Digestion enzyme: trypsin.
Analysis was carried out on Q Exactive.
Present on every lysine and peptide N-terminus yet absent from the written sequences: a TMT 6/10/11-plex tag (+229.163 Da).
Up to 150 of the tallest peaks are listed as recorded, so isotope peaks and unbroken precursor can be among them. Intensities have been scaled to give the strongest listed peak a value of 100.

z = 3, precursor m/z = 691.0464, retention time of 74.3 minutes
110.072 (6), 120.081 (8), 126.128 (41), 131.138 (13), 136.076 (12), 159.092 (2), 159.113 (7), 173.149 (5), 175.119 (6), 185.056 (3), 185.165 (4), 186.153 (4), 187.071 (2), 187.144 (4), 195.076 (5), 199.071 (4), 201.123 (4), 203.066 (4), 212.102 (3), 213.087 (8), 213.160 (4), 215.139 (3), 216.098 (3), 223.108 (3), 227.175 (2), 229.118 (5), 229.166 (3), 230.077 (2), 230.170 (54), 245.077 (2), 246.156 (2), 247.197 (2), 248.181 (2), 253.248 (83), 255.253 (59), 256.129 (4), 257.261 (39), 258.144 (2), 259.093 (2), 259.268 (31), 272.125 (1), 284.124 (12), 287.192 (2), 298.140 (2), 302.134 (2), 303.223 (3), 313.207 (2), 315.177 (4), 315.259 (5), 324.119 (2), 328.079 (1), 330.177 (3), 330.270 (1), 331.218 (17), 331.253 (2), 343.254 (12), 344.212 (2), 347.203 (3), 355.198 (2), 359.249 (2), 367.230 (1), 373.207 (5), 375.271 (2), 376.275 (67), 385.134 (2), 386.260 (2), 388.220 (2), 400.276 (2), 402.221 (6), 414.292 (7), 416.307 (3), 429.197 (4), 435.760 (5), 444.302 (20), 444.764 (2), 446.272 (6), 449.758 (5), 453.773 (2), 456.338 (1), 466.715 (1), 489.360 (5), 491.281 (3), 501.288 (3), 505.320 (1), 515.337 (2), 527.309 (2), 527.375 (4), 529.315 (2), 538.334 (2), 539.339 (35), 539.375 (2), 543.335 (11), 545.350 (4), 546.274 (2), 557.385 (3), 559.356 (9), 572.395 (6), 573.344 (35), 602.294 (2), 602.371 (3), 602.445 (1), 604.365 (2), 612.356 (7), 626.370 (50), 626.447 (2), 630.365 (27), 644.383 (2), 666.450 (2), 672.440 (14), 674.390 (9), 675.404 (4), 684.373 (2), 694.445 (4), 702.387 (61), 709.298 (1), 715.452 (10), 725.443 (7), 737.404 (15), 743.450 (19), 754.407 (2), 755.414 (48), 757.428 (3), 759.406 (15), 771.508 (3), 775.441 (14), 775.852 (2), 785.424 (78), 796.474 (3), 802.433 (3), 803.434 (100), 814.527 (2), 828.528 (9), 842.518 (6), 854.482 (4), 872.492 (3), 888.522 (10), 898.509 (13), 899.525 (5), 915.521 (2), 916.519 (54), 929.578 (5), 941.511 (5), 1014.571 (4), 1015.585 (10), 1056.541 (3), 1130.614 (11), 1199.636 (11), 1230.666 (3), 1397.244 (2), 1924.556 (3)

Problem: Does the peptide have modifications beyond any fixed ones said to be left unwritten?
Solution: No, none to report.

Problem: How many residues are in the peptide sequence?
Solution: Length: 14 residues.

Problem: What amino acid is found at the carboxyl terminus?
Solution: Lysine (K)

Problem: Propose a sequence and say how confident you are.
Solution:
  TIEETLVDSVESYK | very strong, 99%

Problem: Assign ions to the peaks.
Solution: 376.275 y1, 539.339 y2, 626.370 y3, 755.414 y4, 854.482 y5, 941.511 y6, 1056.541 y7, 331.218 b1, 444.302 b2, 573.344 b3, 702.387 b4, 803.434 b5, 916.519 b6, 1015.585 b7, 1130.614 b8, 359.249 y1-NH3, 737.404 y4-H2O, 684.373 b4-H2O, 785.424 b5-H2O, 898.509 b6-H2O, 1199.636 b9-H2O, 303.223 a1, 416.307 a2, 545.350 a3, 674.390 a4, 775.441 a5, 888.522 a6, 185.056 internal DS-H2O, 185.165 internal LV-CO, 187.144 internal TL-CO, 201.123 internal VE-CO, 203.066 internal DS, 213.160 internal LV, 215.139 internal TL, 229.118 internal VE, 259.093 internal EE, 284.124 internal VDS-H2O, 302.134 internal VDS, 136.076 imm. Y, 230.170 intact tag, 126.128 tag reporter, 131.138 tag reporter

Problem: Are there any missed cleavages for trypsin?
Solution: None were missed.

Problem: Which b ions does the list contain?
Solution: b1, b2, b3, b4, b5, b6, b7 and b8.

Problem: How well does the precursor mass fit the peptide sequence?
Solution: m/z (calc) = 691.0452; error = +1.7 ppm.

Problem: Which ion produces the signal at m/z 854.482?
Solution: Ion y5 is the peak at m/z 854.482: the last 5 residues (VESYK), charge 1+.